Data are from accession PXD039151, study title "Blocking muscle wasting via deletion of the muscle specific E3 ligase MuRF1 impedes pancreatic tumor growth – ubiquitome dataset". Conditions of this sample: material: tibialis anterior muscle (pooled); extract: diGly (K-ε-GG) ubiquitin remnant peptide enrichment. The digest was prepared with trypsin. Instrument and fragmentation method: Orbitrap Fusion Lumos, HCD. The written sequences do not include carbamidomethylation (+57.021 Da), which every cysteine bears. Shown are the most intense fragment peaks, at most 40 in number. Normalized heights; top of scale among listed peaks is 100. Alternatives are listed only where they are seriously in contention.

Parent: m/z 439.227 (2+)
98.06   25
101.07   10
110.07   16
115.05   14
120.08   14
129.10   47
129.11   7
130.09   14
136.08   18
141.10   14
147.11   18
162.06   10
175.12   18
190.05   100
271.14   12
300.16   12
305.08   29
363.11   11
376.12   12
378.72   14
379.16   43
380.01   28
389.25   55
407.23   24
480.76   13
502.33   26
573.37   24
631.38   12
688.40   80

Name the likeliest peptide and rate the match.
[+42.0106]-M[+15.9949]EGLLTR [highly likely]

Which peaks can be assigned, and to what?
a1 162.06
y1 175.12
b1 190.05
internal-EGL 300.16
b3 376.12
y3 389.25
precursor-CH4SO++ 407.23
y4 502.33
y6 688.40

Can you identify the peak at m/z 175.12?
m/z 175.12 is y1: the last residue (R), charge 1+.

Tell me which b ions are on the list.
b1 and b3.